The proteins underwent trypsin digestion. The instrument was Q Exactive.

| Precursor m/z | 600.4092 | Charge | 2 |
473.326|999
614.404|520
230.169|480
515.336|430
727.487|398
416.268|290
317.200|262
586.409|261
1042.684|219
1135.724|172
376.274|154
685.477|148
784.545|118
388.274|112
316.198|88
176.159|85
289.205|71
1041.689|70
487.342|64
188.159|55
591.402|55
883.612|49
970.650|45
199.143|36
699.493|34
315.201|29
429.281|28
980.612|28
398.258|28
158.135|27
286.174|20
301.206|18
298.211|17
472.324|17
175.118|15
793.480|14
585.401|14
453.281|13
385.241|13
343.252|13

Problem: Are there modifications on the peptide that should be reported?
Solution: Yes, record a TMT 6/10/11-plex tag on the N-terminus and a TMT 6/10/11-plex tag on K7.

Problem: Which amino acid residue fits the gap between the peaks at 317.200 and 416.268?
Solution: The observed gap, 99.068, agrees with the residue mass of valine (V), 99.068.

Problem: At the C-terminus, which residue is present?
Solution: K = lysine.

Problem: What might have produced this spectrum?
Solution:
1. [+229.1629]-SVVVLPK[+229.1629]: almost certain, 99%

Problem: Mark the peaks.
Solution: y2 (473.33), b4 (614.40), cleaved tag (230.17), b3 (515.34), b5 (727.49), b2 (416.27), b1 (317.20), y3 (586.41), y1 (376.27), y4 (685.48), y5 (784.55), a2 (388.27), a1 (289.21), a3 (487.34), precursor-H2O 2+ (591.40), y6 (883.61), VV internal (199.14), a5 (699.49), b2-H2O (398.26), VVV internal (298.21)

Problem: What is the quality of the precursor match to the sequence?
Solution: Computed m/z 600.4100, giving -1.4 ppm error.

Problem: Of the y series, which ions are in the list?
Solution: y1, y2, y3, y4, y5 and y6.